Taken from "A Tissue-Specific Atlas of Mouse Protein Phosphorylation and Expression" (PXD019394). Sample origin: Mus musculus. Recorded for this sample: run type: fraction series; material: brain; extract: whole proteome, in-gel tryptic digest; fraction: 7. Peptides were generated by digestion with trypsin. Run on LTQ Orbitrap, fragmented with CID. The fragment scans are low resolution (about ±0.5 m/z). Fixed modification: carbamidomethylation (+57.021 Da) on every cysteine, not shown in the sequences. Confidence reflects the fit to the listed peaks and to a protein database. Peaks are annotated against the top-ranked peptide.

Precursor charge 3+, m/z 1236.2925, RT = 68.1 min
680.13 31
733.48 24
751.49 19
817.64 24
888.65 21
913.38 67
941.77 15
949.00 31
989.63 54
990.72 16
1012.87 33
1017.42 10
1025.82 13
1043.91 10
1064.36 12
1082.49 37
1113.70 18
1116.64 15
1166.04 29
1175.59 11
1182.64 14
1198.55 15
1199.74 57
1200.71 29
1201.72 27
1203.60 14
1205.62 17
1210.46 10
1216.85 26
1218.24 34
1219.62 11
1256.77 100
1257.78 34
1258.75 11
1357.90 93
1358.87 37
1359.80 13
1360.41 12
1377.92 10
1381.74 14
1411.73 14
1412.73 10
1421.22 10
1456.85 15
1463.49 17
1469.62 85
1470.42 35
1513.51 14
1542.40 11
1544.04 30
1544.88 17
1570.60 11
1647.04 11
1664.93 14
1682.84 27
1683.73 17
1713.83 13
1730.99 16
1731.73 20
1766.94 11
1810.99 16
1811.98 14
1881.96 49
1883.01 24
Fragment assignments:
  817.64 y7
  888.65 y8 +A
  989.63 y9 +T
  1199.74 y11 +PI
  1256.77 y12 +G
  1357.90 y13 +T
  1456.85 y14 +V
  1544.04 y15 +S
  913.38 y18++ +PAL
  949.00 y19++ +A
  1012.87 y20++ +Q[Deamidated]
  1421.22 y28++
  1469.62 y29++ +P
  1513.51 y30++ +S
  1381.74 b14
  1682.84 b17 +STL
  1082.49 b22++
  1175.59 b24++ +SV
  1731.73 b35++
  1766.94 b36++ +A
  1182.64 y11-NH3
  751.49 b8-H2O
  1113.70 b12-H2O
  1664.93 b17-H2O
  1257.78 y12 isotope
  1358.87 y13 isotope
  1544.88 y15 isotope
  1683.73 b17 isotope
Rank 1: TTAGTYSSPPPASYSTLQ[Deamidated]APALSVTGPITANSEQIAR, 50%
Measured neutral mass: 3705.856 Da